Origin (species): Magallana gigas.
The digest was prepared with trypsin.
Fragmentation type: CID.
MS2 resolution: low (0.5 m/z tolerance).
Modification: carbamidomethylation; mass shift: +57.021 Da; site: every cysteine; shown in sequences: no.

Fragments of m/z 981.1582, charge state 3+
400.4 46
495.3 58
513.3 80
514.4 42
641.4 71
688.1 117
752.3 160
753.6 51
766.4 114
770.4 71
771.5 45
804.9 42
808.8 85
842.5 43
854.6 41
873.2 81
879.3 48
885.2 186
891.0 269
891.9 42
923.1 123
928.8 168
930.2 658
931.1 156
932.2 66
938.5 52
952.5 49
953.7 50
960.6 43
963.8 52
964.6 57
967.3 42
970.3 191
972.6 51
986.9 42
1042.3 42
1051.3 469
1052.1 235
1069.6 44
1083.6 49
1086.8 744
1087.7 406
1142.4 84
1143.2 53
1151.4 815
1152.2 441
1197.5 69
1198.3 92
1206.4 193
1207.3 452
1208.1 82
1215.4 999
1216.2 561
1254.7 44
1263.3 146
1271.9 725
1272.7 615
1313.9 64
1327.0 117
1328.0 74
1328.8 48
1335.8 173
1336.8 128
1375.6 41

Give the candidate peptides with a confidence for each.
ASIQLQEAELNEIQSETGFSHNQIVR (near certain)

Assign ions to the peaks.
y(6) 766.4 | y(12) 2+ 688.1 | y(14) 2+ 808.8 | y(15) 2+ 873.2 | y(16) 2+ 930.2 | y(18) 2+ 1051.3 | y(19) 2+ 1086.8 | y(20) 2+ 1151.4 | y(21) 2+ 1215.4 | y(22) 2+ 1271.9 | y(23) 2+ 1335.8 | y(23) 3+ 891.0 | y(24) 3+ 928.8 | b(4) 400.4 | b(5) 513.3 | b(6) 641.4 | b(7) 770.4 | b(9) 970.3 | b(10) 1083.6 | b(11) 1197.5 | b(5)-H2O 495.3 | b(9)-H2O 952.5 | y(13) 2+ or b(7)-H2O 752.3 | b(7) isotope 771.5